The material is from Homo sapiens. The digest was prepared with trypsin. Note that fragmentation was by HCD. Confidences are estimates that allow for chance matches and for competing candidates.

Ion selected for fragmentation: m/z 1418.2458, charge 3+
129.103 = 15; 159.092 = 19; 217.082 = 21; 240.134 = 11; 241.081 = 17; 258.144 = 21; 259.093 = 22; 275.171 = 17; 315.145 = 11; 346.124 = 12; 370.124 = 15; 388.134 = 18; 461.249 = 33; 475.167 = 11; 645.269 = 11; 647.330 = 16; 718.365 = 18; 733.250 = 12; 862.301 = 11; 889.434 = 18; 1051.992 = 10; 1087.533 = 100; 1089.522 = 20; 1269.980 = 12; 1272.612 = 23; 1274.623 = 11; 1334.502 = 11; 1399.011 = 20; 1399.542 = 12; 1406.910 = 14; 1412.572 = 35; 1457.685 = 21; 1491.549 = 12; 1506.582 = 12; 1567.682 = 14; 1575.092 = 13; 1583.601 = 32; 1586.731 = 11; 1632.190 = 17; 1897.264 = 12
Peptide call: SEEEEEEEEKEEEEEEEKEEEEGQGQPTGNAWWQK
Conf.: 90%
Chemical formula: C175H254N44O80 | Calculated mass: 4251.7160 Da | Mass error: -0.1 ppm | Bond coverage: 14 of 34 | Source protein: Protein ATP1B4 (ATP1B4, Q9UN42) | Location: 51-85 | Order not fixed by the main ion series: S1-E2, E8-E21, G23-Q24, G25-Q26, P27-T28, G29-N30, Q34-K35
Matched peaks: y1-H2O at 129.103, Imm-W at 159.092, b2 at 217.082, int. EE-H2O at 241.081, y2-NH3 at 258.144, int. EE at 259.093, y2 at 275.171, int. WQ at 315.145, b3 at 346.124, int. EEE-H2O at 370.124, int. EEE at 388.134, y3 at 461.249, b4 at 475.167, y4 at 647.330, y5 at 718.365, b6 at 733.250, b7 at 862.301, y7 at 889.434, y9 at 1087.533, y11 at 1272.612, prec-NH3^3 at 1412.572, y13 at 1457.685, b26-NH3^2 at 1575.092, b26^2 at 1583.601, y14 at 1586.731